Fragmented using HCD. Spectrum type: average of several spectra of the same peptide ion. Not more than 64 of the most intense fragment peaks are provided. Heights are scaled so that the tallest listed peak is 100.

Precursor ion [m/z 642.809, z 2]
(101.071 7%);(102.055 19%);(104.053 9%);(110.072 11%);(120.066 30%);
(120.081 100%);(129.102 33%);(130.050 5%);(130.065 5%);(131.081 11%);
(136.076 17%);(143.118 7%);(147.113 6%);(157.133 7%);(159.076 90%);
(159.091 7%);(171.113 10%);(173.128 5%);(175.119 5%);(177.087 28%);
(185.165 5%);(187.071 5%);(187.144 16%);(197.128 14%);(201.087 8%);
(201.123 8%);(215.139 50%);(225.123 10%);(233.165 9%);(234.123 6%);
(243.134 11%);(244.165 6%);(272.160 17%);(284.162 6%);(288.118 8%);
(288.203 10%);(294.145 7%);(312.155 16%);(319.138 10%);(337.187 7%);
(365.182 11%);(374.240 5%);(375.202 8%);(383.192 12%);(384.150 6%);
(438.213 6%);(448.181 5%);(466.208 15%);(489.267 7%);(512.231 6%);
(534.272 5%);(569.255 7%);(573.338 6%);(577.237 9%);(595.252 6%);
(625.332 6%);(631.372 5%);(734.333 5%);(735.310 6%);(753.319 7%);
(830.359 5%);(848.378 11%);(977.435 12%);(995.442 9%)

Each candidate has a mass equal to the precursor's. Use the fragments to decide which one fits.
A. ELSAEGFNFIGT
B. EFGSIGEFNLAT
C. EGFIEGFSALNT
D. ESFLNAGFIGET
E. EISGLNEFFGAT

A, namely ELSAEGFNFIGT.

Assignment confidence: 0.99
Peaks accounted for: 102.055 a1, 120.066 y1, 120.081 imm(F), 143.118 internal-IG-CO, 159.076 y2-H2O, 171.113 internal-IG, 173.128 internal-LS-CO, 177.087 y2, 187.071 internal-EG, 201.087 internal-AE, 201.123 internal-LS, 215.139 a2, 225.123 b2-H2O, 243.134 b2, 272.160 y3-H2O, 288.118 internal-SAE, 312.155 b3-H2O, 319.138 internal-GFN, 375.202 internal-NFI, 383.192 b4-H2O, 448.181 internal-EGFN, 466.208 internal-GFNF, 512.231 b5-H2O, 569.255 b6-H2O, 734.333 b7, 830.359 b8-H2O, 848.378 b8, 977.435 b9-H2O, 995.442 b9